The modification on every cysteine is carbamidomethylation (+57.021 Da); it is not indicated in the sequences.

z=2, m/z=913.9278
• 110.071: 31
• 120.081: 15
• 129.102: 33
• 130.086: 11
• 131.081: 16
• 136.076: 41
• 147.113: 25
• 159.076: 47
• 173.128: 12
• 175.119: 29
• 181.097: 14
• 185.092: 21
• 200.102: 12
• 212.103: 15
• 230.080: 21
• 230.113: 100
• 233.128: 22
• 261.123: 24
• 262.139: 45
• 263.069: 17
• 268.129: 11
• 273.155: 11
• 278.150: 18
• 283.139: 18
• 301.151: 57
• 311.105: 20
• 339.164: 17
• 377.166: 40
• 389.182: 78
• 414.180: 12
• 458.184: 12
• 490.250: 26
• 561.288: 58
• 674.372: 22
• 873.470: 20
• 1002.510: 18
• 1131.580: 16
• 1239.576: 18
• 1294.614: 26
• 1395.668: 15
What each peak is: 147.113 = y1 +K; 262.139 = y2 +D; 377.166 = y3 +D; 490.250 = y4 +I; 561.288 = y5 +A; 674.372 = y6 +I; 873.470 = y8 +AQ; 1002.510 = y9 +E; 1294.614 = y11 +YE; 1395.668 = y12 +T; 159.076 = b2 +SA; 230.113 = b3 +A; 301.151 = b4 +A; 129.102 = y1-H2O; 130.086 = y1-NH3; 212.103 = b3-H2O; 283.139 = b4-H2O; 414.180 = b5-H2O; 131.081 = a2; 273.155 = a4; 200.102 = internal AQ; 458.184 = internal EEAQ; 136.076 = immonium Y
Peptide call: SAAAMTYEEAQIAIDDK
Probability correct: 99%
Also possible: -
Modified residues: none
Monoisotopic mass: 1825.8404 Da
Precursor error: +0.4 ppm
Intensity explained: 64%
Bond coverage: 13 of 16
Neutral mass: 1825.841 Da

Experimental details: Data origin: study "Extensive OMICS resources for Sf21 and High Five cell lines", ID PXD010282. The study's record names Spodoptera frugiperda and Trichoplusia ni. Sample conditions: strain: Sf21; material: cells; extract: tryptic peptides, high pH reversed-phase prefractionated; method: MaxQuant Andromeda peak list, HCD FTMS. Protein cleavage by trypsin. Charge deconvolution was applied to those fragments whose charge was readable.